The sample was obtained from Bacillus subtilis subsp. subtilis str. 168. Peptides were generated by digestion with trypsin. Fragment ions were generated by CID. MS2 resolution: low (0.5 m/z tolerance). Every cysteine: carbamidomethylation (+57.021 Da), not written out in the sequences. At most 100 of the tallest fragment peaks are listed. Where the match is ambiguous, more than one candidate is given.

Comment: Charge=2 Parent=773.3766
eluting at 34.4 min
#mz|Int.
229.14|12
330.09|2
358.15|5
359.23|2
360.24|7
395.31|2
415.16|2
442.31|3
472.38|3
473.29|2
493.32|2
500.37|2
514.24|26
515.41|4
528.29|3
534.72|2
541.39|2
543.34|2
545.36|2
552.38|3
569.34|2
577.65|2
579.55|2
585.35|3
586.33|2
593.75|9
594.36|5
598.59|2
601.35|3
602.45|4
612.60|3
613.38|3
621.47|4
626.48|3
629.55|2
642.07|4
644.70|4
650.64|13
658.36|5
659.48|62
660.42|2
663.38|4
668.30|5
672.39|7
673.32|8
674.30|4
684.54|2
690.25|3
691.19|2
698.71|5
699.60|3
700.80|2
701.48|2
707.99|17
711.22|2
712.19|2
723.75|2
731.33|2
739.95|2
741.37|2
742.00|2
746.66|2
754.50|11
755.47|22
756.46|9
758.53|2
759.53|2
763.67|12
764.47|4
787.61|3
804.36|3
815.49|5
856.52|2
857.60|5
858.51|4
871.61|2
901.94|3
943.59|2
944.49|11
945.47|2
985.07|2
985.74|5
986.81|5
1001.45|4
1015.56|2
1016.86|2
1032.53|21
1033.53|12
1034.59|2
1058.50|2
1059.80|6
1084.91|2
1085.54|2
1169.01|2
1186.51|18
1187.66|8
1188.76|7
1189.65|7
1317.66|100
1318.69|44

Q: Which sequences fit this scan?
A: {"SGGGVRPGFEGGQMPL": "high, 99%"}

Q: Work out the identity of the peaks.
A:
b14: 1317.66
b14 2+: 659.48
b14 M+1: 1318.69
b6: 514.24
y10: 1032.53
b13: 1186.51
b15 2+: 707.99
y2: 229.14
y10 M+1: 1033.53
b10: 944.49
b13 2+: 593.75
b13 M+1: 1187.66
y3: 360.24
b8: 668.30
b9: 815.49
b7-NH3: 594.36
b5: 358.15
b6 M+1: 515.41
y6: 602.45
b11: 1001.45
y5-NH3: 528.29
y6-NH3: 585.35
y7: 731.33
y5: 545.36
b10 M+1: 945.47
b12: 1058.50
y10-NH3: 1015.56

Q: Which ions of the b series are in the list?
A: b5, b6, b8, b9, b10, b11, b12, b13, b14 and b15.

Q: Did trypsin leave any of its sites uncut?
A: Zero.